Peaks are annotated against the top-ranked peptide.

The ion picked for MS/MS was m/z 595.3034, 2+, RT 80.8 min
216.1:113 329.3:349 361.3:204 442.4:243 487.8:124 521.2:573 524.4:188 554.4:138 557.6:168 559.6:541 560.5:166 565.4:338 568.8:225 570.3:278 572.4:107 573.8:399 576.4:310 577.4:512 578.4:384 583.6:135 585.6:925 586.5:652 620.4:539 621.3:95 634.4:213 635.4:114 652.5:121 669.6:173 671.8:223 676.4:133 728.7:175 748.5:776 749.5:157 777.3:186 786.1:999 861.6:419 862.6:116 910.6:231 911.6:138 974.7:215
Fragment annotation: 216.1 [b2] | 329.3 [b3] | 361.3 [y2] | 442.4 [b4] | 487.8 [y7^2] | 521.2 [y3] | 570.3 [b5] | 620.4 [y4] | 621.3 [y4 iso1] | 652.5 [b6-NH3] | 669.6 [b6] | 748.5 [y5] | 749.5 [y5 iso1] | 861.6 [y6] | 862.6 [y6 iso1] | 974.7 [y7]
Possible identities:
  TNLLQVC[Carbamidomethyl]E[Carbamidomethyl]R	0.75

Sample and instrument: The sample material stems from Homo sapiens. The protease used was trypsin. The fragmentation method was CID. MS2 resolution: low (0.5 m/z tolerance).